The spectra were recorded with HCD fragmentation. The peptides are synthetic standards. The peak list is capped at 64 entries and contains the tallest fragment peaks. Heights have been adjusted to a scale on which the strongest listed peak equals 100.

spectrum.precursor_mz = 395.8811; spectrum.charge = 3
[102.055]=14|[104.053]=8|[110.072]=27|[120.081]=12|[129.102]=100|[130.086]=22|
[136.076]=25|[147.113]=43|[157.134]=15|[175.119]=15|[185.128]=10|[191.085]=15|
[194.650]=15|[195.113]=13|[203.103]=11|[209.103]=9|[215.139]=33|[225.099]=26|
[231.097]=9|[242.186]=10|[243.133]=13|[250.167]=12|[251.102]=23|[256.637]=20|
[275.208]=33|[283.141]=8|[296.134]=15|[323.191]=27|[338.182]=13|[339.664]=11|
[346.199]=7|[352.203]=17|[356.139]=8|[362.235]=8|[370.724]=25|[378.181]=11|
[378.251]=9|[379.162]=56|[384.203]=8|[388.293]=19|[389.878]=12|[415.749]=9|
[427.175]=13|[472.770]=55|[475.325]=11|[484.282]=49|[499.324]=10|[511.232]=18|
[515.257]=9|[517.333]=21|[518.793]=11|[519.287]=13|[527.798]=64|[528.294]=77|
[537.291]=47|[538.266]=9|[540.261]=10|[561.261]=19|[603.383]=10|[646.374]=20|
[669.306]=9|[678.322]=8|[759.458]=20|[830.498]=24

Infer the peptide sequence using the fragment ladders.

Precursor: m/z 395.8811; charge: 3+; neutral mass: 1184.621 Da.

y series, reading in from the C-terminus, initial value water plus a proton (19.018):
y1 147.113: +128.095 = K
y2 275.208: +128.095 = K
y3 388.293: +113.085 = L/I
y4 517.333: +129.040 = E
y5 646.374: +129.041 = E
y6 759.458: +113.084 = L/I
y7 830.498: +71.040 = A
Spacing between the final y ion and MH+: 355.13 = an unread stretch

For the b series, read from the N-terminus and start from a proton (1.007):
b? 356.139: +355.132 = an unread stretch
b? 427.175: +71.036 = A
b? 540.261: +113.086 = L/I
b? 669.306: +129.045 = E

What the steps support is [355.132]ALEELKK; they leave the rest open. Leu and Ile weigh the same, so both are written L.

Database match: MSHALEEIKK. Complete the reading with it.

- MSH: calculated 355.131, observed 355.132
Total: 1184.622 Da calculated, 1184.621 Da from the precursor.

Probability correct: 0.99
Labelled peaks: 102.055 = Imm-E; 104.053 = Imm-M; 110.072 = Imm-H; 129.102 = y1-H2O+; 130.086 = y1-NH3+; 147.113 = y1+; 191.085 = a2+; 194.650 = y3++; 250.167 = y4-H2O++; 275.208 = y2+; 296.134 = internal-SHA; 323.191 = y8+++; 352.203 = y9+++; 356.139 = b3+; 388.293 = y3+; 389.878 = precursor-H2O+++; 415.749 = y7++; 427.175 = b4+; 484.282 = y8++; 499.324 = y4-H2O+; 517.333 = y4+; 518.793 = y9-H2O++; 519.287 = y9-NH3++; 527.798 = y9++; 540.261 = b5+; 646.374 = y5+; 669.306 = b6+; 759.458 = y6+; 830.498 = y7+